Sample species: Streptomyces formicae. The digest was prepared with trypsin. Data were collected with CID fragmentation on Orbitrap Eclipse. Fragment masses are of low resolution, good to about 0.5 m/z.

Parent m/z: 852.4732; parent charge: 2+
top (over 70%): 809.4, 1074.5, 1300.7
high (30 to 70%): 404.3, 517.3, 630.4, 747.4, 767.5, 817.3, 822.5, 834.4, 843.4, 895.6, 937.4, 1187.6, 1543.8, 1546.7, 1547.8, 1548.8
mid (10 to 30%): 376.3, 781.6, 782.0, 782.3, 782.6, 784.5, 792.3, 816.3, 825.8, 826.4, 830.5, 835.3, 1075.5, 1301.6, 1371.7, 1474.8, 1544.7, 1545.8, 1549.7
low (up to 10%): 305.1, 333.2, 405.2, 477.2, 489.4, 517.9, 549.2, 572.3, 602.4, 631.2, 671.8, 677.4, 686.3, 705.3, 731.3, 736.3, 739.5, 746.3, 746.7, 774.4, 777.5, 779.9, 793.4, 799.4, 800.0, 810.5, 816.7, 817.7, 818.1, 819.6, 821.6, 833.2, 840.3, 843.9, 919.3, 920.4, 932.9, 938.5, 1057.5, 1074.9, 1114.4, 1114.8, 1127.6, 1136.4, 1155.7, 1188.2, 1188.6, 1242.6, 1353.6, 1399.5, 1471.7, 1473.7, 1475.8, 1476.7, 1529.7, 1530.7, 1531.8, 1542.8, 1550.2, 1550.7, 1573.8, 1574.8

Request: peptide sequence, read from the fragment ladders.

With m/z 852.4732 and charge 2+, the precursor has a neutral mass of 1702.932 Da.

The y-ion series, read from the C-terminus, with a start of 19.018 (water plus a proton):
y 333.2: +314.2 = possibly Q + W (order not shown)
y 549.2: +216.0 = possibly D + T, or E + S (order not shown)
y 809.4: +260.2 = possibly E + M, or F + L/I, or L/I + M(+15.99), or P + Y (order not shown)
y 937.4: +128.0 = Q
y 1074.5: +137.1 = H
y 1187.6: +113.1 = L/I
y 1300.7: +113.1 = L/I
Last y ion to whole peptide (MH+): 403.2 = V with the terminal +304.21

b series, N-terminal residue first, counted from a proton (1.007):
b1 404.3: +403.3 = V with the terminal +304.21
b2 517.3: +113.0 = L/I
b3 630.4: +113.1 = L/I
b4 767.5: +137.1 = H
b5 895.6: +128.1 = Q
b7 1155.7: +260.1 = possibly E + M, or F + L/I, or L/I + M(+15.99), or P + Y (order not shown)
b8 1242.6: +86.9 = S
b9 1371.7: +129.1 = E
b11 1529.7: +158.0 = possibly A + S, or G + T (order not shown)
Gap between the last b ion and the whole peptide (MH+, less water): 156.2 = R

Partial sequence: [TMTpro]-VLLHQ<260.1>SE<158.0>R. L stands for leucine or isoleucine, which have the same mass.

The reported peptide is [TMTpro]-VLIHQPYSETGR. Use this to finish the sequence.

260.1 = PY (calculated 260.116)
158.0 = TG (calculated 158.069)
Peptide mass: 1702.933 Da (calculated).

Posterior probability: 99%
Matched peaks: 333.2 = y3 | 549.2 = y5 | 809.4 = y7 | 937.4 = y8 | 1074.5 = y9 | 1187.6 = y10 | 1300.7 = y11 | 404.3 = b1 | 517.3 = b2 | 630.4 = b3 | 767.5 = b4 | 895.6 = b5 | 1155.7 = b7 | 1242.6 = b8 | 1371.7 = b9 | 1529.7 = b11 | 792.3 = y7-NH3 | 919.3 = y8-H2O | 920.4 = y8-NH3 | 1057.5 = y9-NH3 | 376.3 = a1 | 489.4 = a2 | 602.4 = a3 | 739.5 = a4 | 843.4 = parent-H2O²⁺ | 793.4 = y7-NH3+i | 810.5 = y7+i | 938.5 = y8+i | 1301.6 = y11+i | 1530.7 = b11+i